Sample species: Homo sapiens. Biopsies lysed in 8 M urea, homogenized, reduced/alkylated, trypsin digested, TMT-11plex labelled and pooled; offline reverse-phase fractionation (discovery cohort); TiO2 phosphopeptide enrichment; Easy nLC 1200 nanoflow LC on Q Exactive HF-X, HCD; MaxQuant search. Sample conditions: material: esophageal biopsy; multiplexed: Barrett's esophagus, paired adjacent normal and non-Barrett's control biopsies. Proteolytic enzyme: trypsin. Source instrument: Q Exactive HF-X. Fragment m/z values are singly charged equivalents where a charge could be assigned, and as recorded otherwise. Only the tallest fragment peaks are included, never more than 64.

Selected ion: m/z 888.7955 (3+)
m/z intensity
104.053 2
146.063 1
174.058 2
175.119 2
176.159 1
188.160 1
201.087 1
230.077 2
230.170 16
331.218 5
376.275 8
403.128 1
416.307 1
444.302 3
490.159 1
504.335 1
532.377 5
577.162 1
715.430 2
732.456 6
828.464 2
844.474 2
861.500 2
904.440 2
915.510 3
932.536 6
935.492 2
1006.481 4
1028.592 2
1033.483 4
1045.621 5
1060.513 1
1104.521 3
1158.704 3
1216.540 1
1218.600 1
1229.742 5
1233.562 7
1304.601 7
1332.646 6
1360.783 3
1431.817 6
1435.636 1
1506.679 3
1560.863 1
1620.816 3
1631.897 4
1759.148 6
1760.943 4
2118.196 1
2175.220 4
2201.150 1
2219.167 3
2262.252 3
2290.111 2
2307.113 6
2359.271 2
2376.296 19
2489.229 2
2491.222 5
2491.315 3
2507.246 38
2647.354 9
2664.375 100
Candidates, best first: {"[Acetyl]-MDNSGK[TMT6plex]EAEAMALLAEAERK[TMT6plex]": "99%"}
Modified residues: acetylation on the N-terminus, a TMT 6/10/11-plex tag on K6 and a TMT 6/10/11-plex tag on K20; Chemical formula: C106[13C]8H192N28[15N]2O38S2; Error: -0.7 ppm; Backbone bonds with an ion: 18 of 19; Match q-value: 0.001; From protein: Alpha-soluble NSF attachment protein (NAPA, P54920); Residues: 1-20; Taxon: Homo sapiens; Residues the ladder does not order: A17-E18
Identified fragments:
104.05: imm M
146.06: a1
174.06: b1
230.17: whole tag
376.28: y1
403.13: b3
490.16: b4
532.38: y2
715.43: y4-17
732.46: y4
844.47: y5-17
861.50: y5
904.44: b6
915.51: y6-17
932.54: y6
1028.59: y7-17
1033.48: b7
1045.62: y7
1104.52: b8
1158.70: y8
1216.54: b9-17
1229.74: y9
1233.56: b9
1304.60: b10
1360.78: y10
1431.82: y11
1435.64: b11
1506.68: b12
1560.86: y12
1631.90: y13
1760.94: y14
2118.20: y15
2175.22: y16
2262.25: y17
2359.27: y18-17
2376.30: y18
2491.32: y19
2664.38: p